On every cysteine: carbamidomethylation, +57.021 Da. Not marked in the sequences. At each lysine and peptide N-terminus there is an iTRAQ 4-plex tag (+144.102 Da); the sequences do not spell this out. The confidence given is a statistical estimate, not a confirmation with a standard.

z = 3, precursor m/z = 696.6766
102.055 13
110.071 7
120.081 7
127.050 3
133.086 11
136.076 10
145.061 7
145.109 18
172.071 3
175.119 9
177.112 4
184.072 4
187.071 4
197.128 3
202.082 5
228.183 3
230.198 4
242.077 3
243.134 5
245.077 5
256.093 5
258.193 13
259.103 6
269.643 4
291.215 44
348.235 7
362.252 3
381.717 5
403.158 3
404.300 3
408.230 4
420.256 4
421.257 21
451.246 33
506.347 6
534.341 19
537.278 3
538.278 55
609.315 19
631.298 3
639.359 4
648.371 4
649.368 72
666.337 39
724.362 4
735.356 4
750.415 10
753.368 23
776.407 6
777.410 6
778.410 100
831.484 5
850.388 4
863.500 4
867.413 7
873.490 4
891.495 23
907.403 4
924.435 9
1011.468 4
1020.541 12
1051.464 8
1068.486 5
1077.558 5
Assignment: LYLDELEGSGNSGASCK
Confidence: 0.99
Competing matches: none
Elemental formula: C82[13C]6H142N22[15N]2O32S | Precursor error: -0.2 ppm | Cleavages seen: 16 of 16 | Protein match: Golgi-associated PDZ and coiled-coil motif-containing protein (Gopc, Q8BH60) | Position in protein: 394-410 | Species: Mus musculus
Peak assignments:
102.055 13 immonium E
110.071 7 none
120.081 7 none
127.050 3 internal GS-H2O
133.086 11 none
136.076 10 immonium Y
145.061 7 internal GS
145.109 18 tag ion
172.071 3 internal GN
175.119 9 none
177.112 4 none
184.072 4 internal NS-H2O
187.071 4 internal EG
197.128 3 none
202.082 5 internal NS
228.183 3 none
230.198 4 a1+
242.077 3 none
243.134 5 internal EL
245.077 5 internal DE
256.093 5 none
258.193 13 b1+
259.103 6 internal SGN
269.643 4 y3++
291.215 44 y1+
348.235 7 none
362.252 3 none
381.717 5 none
403.158 3 none
404.300 3 none
408.230 4 none
420.256 4 none
421.257 21 b2+
451.246 33 y2+
506.347 6 a3+
534.341 19 b3+
537.278 3 none
538.278 55 y3+
609.315 19 y4+
631.298 3 none
639.359 4 none
648.371 4 none
649.368 72 b4+
666.337 39 y5+
724.362 4 none
735.356 4 y6-H2O+
750.415 10 a5+
753.368 23 y6+
776.407 6 none
777.410 6 none
778.410 100 b5+
831.484 5 none
850.388 4 y7-NH3+
863.500 4 a6+
867.413 7 y7+
873.490 4 b6-H2O+
891.495 23 b6+
907.403 4 y8-NH3+
924.435 9 y8+
1011.468 4 y9+
1020.541 12 b7+
1051.464 8 y10-NH3+
1068.486 5 y10+
1077.558 5 b8+

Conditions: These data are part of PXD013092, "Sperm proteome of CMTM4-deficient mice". Taxonomy: Mus musculus. Recorded for this sample: material: sperm; itraq mix: Cmtm4 knockout and wild type. The digest was prepared with trypsin. Acquired on Q Exactive.